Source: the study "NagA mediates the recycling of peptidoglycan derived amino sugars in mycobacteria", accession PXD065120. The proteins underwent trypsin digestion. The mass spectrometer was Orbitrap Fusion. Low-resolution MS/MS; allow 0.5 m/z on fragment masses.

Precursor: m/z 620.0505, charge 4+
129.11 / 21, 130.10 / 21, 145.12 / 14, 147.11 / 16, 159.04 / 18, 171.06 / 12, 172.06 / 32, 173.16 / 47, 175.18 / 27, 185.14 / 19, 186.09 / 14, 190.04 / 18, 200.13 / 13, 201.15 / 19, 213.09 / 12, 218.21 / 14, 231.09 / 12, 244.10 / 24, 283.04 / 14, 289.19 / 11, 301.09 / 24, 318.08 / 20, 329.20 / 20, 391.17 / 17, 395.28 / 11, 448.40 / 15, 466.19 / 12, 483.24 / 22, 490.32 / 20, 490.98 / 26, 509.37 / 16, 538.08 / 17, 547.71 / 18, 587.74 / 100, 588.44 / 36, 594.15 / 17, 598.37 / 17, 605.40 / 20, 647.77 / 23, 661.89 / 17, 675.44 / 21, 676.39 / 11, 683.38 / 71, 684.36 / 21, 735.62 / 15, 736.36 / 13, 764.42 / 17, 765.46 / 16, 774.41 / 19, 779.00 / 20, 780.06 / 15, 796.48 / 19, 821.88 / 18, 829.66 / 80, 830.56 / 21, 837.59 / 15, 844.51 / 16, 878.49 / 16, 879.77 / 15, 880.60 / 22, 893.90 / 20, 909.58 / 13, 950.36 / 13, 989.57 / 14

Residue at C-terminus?
Lysine, K.

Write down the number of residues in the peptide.
A total of 23 residues.

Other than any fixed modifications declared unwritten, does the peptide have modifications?
No, nothing to report.

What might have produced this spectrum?
DGQFDQIEQNHAGQLIAEGHAAK (99%)

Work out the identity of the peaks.
129.11 (y1-18), 145.12 (a2 or y3^2), 147.11 (y1), 173.16 (b2), 200.13 (y2-18), 201.15 (y2-17), 218.21 (y2), 283.04 (b3-18), 289.19 (y3), 301.09 (b3), 483.24 (y5), 547.71 (y11^2), 588.44 (b10^2), 683.38 (y7), 684.36 (y7+i), 796.48 (y8), 837.59 (y16^2), 893.90 (y17^2), 909.58 (y9)